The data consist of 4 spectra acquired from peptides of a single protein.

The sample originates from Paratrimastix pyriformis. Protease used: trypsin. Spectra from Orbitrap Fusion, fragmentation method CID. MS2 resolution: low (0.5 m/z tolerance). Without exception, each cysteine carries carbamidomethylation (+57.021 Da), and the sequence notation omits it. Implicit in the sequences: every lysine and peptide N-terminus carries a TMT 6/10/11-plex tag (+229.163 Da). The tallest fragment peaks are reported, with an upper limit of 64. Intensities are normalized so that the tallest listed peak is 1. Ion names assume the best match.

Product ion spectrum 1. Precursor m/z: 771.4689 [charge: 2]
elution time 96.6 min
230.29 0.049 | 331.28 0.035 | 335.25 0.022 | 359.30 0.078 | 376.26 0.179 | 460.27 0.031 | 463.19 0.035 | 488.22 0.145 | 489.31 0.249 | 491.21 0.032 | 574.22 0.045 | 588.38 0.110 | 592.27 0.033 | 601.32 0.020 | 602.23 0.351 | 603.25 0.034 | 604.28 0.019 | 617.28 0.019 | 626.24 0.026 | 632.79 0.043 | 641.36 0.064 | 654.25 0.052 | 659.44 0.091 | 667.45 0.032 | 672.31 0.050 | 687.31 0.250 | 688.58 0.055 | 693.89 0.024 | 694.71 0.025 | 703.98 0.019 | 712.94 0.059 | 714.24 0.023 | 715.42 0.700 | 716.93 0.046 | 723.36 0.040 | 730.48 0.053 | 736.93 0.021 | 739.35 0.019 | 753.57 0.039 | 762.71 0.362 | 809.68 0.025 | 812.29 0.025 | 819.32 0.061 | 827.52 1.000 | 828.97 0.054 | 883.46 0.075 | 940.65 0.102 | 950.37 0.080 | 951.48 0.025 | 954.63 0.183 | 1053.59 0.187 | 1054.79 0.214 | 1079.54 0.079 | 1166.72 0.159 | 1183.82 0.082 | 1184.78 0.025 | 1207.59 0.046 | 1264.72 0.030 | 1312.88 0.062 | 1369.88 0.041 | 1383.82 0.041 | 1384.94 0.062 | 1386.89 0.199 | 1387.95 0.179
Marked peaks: 376.26 y1 +K, 489.31 y2 +L, 588.38 y3 +V, 659.44 y4 +A, 730.48 y5 +A, 827.52 y6 +P, 940.65 y7 +L, 1054.79 y8 +N, 1183.82 y9 +E, 488.22 b2 +EE, 602.23 b3 +N, 715.42 b4 +L, 812.29 b5 +P, 883.46 b6 +A, 954.63 b7 +A, 1053.59 b8 +V, 641.36 y4-H2O, 331.28 a1, 460.27 a2, 574.22 a3, 687.31 a4, 1166.72 b9 or y9-NH3, 762.71 precursor-H2O 2+, 603.25 b3 M+1, 1184.78 y9 M+1
Best match: EENLPAAVLK
ID confidence: confident

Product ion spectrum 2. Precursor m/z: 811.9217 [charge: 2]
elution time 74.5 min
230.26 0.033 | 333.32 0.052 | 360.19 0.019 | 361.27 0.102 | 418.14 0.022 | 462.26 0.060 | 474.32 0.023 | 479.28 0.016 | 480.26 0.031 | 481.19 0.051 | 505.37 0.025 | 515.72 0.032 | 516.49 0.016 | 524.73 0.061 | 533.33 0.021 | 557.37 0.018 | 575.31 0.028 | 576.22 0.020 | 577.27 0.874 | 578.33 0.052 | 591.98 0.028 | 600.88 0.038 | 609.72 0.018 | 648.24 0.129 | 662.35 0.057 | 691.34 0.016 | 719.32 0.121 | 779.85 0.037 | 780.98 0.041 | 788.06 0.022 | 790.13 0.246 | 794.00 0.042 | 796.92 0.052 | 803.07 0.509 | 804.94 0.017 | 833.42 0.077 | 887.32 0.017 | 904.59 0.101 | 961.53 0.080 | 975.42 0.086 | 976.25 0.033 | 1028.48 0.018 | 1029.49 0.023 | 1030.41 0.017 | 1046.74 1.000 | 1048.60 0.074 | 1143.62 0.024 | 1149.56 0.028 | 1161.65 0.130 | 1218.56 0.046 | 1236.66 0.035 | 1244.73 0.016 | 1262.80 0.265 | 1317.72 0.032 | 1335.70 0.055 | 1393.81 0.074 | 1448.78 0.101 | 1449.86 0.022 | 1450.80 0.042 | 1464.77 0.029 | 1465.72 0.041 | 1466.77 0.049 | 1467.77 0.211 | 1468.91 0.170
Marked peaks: 474.32 y4, 575.31 y5 +T, 662.35 y6 +S, 904.59 y8 +NQ, 975.42 y9 +A, 1046.74 y10 +A, 1161.65 y11 +D, 1262.80 y12 +T, 361.27 b1 +M, 462.26 b2 +T, 577.27 b3 +D, 648.24 b4 +A, 719.32 b5 +A, 833.42 b6 +N, 961.53 b7 +Q, 1048.60 b8 +S, 1149.56 b9 +T, 1236.66 b10 +S, 1335.70 b11 +V, 1448.78 b12 +L, 1029.49 y10-NH3, 1143.62 y11-H2O, 1244.73 y12-H2O, 1218.56 b10-H2O, 1317.72 b11-H2O, 333.32 a1, 803.07 precursor-H2O 2+, 578.33 b3 M+1, 976.25 y9 M+1, 1449.86 b12 M+1
Best match: MTDAANQSTSVLR
ID confidence: confident

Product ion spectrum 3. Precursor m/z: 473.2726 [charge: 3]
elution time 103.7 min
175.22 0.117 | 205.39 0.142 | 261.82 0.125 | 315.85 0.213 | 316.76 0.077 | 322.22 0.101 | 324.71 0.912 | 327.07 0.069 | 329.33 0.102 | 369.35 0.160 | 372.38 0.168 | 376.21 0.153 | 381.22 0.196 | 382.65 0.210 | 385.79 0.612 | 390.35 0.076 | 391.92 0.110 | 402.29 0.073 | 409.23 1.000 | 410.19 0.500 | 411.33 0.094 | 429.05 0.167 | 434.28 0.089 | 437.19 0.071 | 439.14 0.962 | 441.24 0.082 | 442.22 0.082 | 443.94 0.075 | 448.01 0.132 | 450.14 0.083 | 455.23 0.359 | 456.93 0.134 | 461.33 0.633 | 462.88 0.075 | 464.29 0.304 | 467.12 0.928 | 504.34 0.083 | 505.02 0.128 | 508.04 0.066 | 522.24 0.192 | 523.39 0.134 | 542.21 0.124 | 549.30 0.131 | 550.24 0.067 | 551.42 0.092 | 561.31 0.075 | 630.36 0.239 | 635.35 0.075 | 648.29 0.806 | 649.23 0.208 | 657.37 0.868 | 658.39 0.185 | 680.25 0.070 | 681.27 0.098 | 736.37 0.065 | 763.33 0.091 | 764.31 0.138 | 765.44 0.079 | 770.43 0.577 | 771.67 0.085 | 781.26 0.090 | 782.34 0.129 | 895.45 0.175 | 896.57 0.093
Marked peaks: 175.22 y1 +R, 322.22 y2 +F, 450.14 y3 +Q, 648.29 y5 +PT, 324.71 y5 2+, 381.22 y6 2+ +L, 439.14 y7 2+ +D, 657.37 b5, 329.33 b5 2+, 770.43 b6 +L, 385.79 b6 2+, 434.28 b7 2+ +P, 549.30 b9 2+ +TQ, 630.36 y5-H2O, 649.23 y5 M+1, 658.39 b5 M+1
Best match: AAGIDLPTQFR
ID confidence: confident

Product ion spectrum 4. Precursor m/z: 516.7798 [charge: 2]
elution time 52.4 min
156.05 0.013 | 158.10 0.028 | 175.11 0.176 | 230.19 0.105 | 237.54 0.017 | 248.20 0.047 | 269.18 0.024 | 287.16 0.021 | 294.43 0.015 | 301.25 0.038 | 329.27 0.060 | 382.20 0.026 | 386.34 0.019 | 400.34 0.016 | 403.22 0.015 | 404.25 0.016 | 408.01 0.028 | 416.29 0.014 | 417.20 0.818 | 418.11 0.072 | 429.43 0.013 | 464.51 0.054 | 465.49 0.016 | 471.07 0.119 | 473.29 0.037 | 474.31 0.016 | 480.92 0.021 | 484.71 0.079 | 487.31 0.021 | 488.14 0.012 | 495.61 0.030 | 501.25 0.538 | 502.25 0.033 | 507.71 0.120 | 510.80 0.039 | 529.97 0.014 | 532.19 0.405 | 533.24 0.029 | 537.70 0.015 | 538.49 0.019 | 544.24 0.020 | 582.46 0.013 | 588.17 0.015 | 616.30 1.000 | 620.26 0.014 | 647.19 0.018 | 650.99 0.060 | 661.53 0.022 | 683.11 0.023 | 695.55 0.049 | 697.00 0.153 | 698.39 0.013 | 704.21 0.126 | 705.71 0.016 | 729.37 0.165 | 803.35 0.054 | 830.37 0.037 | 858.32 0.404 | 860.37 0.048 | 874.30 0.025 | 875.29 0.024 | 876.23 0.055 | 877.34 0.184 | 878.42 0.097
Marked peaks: 175.11 y1 +R, 417.20 y3 +LE, 532.19 y4 +D, 704.21 y6 +GD, 329.27 b1 +V, 501.25 b3 +GD, 616.30 b4 +D, 729.37 b5 +L, 858.32 b6 +E, 158.10 y1-NH3, 287.16 y2-NH3, 301.25 a1, 473.29 a3, 830.37 a6, 507.71 precursor-H2O 2+, 418.11 y3 M+1, 502.25 b3 M+1, 533.24 y4 M+1
Best match: VGDDLER
ID confidence: confident

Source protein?
Pre-mRNA-splicing factor cef-1 (PAPYR_7033, A0ABQ8UDV5).

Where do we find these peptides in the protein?
AAGIDLPTQFR (171-181), EENLPAAVLK (251-260), MTDAANQSTSVLR (491-503), VGDDLER (562-568).

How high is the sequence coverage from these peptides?
The covered part amounts to 41 of 771 residues (5%).